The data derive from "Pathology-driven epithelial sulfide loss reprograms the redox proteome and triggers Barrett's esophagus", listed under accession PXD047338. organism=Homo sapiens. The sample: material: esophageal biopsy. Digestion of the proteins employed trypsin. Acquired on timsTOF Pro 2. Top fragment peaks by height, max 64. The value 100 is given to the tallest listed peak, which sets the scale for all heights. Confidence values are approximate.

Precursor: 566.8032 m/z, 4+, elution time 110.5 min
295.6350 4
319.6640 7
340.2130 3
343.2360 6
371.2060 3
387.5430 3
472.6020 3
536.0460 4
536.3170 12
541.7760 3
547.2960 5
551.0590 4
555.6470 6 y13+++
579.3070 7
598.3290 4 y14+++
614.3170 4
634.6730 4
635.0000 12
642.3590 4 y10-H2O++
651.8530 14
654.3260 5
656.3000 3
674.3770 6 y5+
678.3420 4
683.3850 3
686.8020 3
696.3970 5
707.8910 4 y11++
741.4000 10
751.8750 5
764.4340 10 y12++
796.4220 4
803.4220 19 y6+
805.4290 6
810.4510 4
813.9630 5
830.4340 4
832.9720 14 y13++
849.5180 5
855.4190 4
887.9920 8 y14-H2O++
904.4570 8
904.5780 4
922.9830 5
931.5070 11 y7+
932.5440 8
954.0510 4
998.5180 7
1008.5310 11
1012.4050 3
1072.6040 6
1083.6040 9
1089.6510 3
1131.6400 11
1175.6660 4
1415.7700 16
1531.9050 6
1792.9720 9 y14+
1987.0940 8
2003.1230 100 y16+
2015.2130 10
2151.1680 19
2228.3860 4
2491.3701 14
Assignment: NM(+15.99)PLQHLLEQIKELEKER 90%
Modifications: oxidation on M2; Molecular formula: C98H166N28O31S; Mass error: -7.0 ppm; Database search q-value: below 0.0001; Protein match: Desmoplakin (DSP, P15924); Protein positions: 408-425; Measured neutral mass: 2263.184 Da; Residues whose order the peaks leave open: N1-M2, P3-L4, L8-I11, L14-R18